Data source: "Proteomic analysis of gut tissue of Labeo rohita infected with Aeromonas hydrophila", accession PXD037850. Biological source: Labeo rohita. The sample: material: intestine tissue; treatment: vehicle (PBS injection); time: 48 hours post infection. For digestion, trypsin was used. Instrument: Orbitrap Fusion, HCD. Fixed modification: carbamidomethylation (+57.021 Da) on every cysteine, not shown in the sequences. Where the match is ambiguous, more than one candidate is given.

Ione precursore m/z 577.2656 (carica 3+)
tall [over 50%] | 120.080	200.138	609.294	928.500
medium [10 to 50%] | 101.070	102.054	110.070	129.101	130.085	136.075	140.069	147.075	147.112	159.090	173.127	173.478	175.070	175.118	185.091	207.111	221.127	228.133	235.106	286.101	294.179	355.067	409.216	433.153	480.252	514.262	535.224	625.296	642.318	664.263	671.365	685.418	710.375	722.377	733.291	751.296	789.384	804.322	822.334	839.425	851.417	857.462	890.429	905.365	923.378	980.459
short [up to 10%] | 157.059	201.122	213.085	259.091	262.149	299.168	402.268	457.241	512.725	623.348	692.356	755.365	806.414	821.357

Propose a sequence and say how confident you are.
ETQGHESATFQGYFK
How sure: confident, 99%

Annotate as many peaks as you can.
120.080: F immonium
514.262: y4
136.075: Y immonium
129.101: y1-H2O
147.112: y1
789.384: y6
625.296: y5-NH3
294.179: y2
642.318: y5
822.334: b8-H2O
751.296: b7-H2O
102.054: a1
110.070: H immonium
664.263: b6-H2O
101.070: Q immonium
923.378: b9-H2O
130.085: y1-NH3
890.429: y7
535.224: b5-H2O
457.241: y3
213.085: b2-H2O

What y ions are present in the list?
y1, y2, y3, y4, y5, y6 and y7.

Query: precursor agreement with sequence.
Against the calculated m/z of 577.2654, the error is +0.4 ppm.

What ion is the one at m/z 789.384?
m/z 789.384 = y6; the last 6 residues (FQGYFK), charge 1+.